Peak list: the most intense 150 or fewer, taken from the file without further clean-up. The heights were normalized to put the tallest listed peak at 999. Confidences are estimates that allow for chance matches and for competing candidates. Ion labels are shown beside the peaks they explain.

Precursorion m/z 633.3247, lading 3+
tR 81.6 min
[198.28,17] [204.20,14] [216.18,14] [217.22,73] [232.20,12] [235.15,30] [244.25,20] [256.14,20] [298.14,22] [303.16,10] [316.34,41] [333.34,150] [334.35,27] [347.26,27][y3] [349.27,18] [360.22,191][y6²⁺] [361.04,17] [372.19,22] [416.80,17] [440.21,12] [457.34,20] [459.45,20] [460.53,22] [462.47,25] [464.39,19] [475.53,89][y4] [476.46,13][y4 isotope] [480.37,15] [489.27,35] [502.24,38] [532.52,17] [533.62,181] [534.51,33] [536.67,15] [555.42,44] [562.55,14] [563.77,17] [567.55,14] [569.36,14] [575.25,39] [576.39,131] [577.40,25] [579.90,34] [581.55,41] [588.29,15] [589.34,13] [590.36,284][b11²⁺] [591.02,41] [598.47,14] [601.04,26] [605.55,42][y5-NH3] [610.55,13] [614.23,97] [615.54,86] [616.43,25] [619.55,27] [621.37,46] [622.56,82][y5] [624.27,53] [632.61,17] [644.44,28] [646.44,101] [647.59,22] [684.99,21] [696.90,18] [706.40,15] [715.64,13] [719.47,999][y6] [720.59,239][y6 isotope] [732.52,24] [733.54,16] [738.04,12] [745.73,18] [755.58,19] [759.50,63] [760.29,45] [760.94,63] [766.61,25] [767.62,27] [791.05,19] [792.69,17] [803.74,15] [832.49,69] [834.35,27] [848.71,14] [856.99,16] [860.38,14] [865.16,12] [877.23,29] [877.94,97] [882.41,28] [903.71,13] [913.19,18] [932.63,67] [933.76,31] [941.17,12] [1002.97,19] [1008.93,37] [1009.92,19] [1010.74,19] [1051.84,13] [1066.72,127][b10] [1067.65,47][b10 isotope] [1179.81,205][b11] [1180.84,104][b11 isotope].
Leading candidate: AGGYDFRLDAIPFQTAR
Estimated probability: 99%
Mods: none; Elemental formula: C86H128N24O25; Calculated monoisotopic mass: 1896.9482 Da; Precursor mass error: +2.1 ppm; Share of listed intensity explained: 45%; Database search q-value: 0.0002; Source protein: Nebulin-related-anchoring protein (Nrap, Q80XB4); Protein positions: 1521-1537

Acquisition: Species: Mus musculus. The sample was digested using trypsin. Data were collected with CID fragmentation on LTQ Orbitrap Elite. Fragments were measured at unit resolution, so match them within 0.5 m/z.